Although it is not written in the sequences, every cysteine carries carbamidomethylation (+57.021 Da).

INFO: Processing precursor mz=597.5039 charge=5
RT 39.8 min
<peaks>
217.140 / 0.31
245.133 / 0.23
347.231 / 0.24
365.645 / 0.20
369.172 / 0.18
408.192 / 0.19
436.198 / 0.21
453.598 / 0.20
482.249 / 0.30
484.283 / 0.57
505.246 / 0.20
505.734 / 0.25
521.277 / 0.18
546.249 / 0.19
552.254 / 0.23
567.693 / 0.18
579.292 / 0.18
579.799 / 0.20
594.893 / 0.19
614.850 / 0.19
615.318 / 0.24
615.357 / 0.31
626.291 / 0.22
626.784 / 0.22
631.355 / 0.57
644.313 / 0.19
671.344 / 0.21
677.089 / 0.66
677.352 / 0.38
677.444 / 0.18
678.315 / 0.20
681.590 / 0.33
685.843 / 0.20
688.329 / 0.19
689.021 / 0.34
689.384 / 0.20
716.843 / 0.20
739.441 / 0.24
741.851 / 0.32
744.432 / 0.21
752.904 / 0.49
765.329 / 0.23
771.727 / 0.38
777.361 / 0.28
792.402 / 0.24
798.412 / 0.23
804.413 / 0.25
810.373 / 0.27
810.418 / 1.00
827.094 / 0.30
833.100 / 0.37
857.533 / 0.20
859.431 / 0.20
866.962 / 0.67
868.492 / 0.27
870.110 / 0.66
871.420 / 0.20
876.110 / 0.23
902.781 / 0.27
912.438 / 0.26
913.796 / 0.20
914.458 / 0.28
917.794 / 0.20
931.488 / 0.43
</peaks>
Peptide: MLNQSPHNSIEIDEFDKQILFHLSK
Confidence: 99%
Modifications: none; Elemental formula: C133H207N35O41S; Monoisotopic mass: 2982.4909 Da; Intensity explained: 35%; Cleavages seen: 13 of 24; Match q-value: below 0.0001; Precursor neutral mass: 2982.483 Da
Interpreted peaks:
y13++	810.418
y14++	866.962
y4	484.283
y5	631.355
y12++	752.904
y15++	931.488
y19+++	771.727
y21+++	833.100
a2	217.140
y3	347.231
b2	245.133
b11++	626.291
y6	744.432
y7	857.533
internal PHNSIE	678.315
y23+++	913.796
y10++	614.850

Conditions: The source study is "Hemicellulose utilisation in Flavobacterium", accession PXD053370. The sample was sourced from Flavobacterium sp. F52. Recorded for this sample: strain: DSM2064 (UW101); material: whole cells; medium: minimal A medium with xyloglucan. Proteolytic enzyme: trypsin. Acquired on Orbitrap Fusion.